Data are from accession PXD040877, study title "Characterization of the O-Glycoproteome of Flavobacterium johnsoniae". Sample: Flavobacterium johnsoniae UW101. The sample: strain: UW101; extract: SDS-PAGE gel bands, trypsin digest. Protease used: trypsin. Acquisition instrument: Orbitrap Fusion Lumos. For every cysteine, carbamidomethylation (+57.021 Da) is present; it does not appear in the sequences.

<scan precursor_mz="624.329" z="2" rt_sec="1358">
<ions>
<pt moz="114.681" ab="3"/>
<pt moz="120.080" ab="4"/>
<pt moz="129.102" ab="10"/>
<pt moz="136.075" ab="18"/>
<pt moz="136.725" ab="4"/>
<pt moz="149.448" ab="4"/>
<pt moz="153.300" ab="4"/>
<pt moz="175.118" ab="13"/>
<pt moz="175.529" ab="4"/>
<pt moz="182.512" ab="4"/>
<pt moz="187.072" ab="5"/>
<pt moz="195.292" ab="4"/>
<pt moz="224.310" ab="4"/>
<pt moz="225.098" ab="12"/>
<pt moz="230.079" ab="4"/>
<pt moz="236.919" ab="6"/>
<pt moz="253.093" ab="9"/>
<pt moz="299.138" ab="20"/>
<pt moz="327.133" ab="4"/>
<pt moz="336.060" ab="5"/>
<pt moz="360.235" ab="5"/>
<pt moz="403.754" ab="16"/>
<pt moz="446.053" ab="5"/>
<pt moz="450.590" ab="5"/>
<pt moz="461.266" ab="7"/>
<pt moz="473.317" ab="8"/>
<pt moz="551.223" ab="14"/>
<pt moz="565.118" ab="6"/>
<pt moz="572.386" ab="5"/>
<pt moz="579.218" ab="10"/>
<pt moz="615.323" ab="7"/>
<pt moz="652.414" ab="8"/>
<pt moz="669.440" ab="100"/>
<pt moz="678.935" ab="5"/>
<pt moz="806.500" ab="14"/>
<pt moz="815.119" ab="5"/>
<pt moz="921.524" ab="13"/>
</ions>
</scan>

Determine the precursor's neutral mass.
It is 1246.643 Da, since (m/z − 1.00728) × 2 gives that value.

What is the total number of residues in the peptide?
It contains 10 residues.

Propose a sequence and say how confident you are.
YYDHPVLGKR
Estimated confidence: 99%

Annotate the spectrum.
y1 = 175.118; y3 = 360.235; y4 = 473.317; y5 = 572.386; y6 = 669.440; y7 = 806.500; y7++ = 403.754; y8 = 921.524; y8++ = 461.266; b2 = 327.133; b4 = 579.218; y6-NH3 = 652.414; a2 = 299.138; a4 = 551.223; precursor-H2O++ = 615.323; internal-DH-CO = 225.098; internal-DH = 253.093; imm. Y = 136.075

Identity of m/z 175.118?
At m/z 175.118 the ion is y1, which denotes the last residue (R), charge 1+.

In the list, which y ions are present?
y1, y3, y4, y5, y6, y7 and y8.